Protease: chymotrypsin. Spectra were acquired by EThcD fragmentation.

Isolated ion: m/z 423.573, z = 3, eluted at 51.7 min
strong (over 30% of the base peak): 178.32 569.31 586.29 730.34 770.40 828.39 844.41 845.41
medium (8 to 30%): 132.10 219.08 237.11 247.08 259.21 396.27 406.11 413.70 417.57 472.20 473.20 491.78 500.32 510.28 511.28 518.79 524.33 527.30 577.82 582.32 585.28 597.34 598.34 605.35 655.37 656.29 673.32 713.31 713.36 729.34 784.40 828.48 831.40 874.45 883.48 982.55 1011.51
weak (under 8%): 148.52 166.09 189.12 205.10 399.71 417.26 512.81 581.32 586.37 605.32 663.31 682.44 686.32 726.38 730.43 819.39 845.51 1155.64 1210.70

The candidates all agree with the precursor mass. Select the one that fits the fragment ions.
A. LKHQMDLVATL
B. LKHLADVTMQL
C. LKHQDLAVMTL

A fits best. The counts of b, y, c and z ions that match are 16 for A, 7 for B and 10 for C.

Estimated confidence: 99%
Fragment matches: 132.10 y1; 259.21 c2; 396.27 c3; 417.57 precursor-H2O^3; 491.78 c8^2; 500.32 z5; 518.79 b9^2; 524.33 c4; 527.30 c9^2; 569.31 b10^2; 577.82 c10^2; 655.37 c5; 770.40 c6; 874.45 z8; 883.48 c7; 982.55 c8; 1011.51 z9